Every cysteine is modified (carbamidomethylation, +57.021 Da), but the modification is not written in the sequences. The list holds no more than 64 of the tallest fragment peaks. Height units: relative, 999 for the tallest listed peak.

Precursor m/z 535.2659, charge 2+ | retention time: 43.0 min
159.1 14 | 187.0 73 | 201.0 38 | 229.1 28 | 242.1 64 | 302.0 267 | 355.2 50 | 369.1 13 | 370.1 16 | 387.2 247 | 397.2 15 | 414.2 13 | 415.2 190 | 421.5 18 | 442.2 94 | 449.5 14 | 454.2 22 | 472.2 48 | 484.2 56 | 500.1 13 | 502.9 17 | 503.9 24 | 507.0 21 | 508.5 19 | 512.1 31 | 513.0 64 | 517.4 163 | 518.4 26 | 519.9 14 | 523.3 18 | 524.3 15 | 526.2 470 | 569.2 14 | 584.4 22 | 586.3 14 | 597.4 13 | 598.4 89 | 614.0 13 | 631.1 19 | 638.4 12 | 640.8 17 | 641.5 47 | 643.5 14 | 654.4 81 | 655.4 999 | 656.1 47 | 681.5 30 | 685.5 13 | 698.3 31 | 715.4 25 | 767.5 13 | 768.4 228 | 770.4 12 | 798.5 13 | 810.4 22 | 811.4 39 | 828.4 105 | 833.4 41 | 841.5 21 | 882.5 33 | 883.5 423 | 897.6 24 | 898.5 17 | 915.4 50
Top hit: GEDIGNEISK[+8.0142] [99%]
Modified residues: a heavy SILAC label on K10
Calculated monoisotopic mass: 1068.5179 Da
Mass error: -0.6 ppm
Backbone bonds with an ion: 9 of 9
Precursor neutral mass: 1068.517 Da
Assigned peaks: [(187.0, "b2+"), (242.1, "y2+"), (302.0, "b3+"), (355.2, "y3+"), (387.2, "a4+"), (415.2, "b4+"), (442.2, "y8++"), (454.2, "b5-H2O+"), (472.2, "b5+"), (484.2, "y4+"), (507.0, "y9++"), (526.2, "precursor-H2O++"), (598.4, "y5+"), (655.4, "y6+"), (698.3, "b7-NH3+"), (715.4, "b7+"), (768.4, "y7+"), (810.4, "b8-H2O+"), (811.4, "b8-NH3+"), (828.4, "b8+"), (883.5, "y8+"), (915.4, "b9+")]

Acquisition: The specimen is from Staphylococcus aureus subsp. aureus str. Newman. The enzyme used for digestion was trypsin. Method used for fragmentation: CID. Fragments were measured at unit resolution, so match them within 0.5 m/z.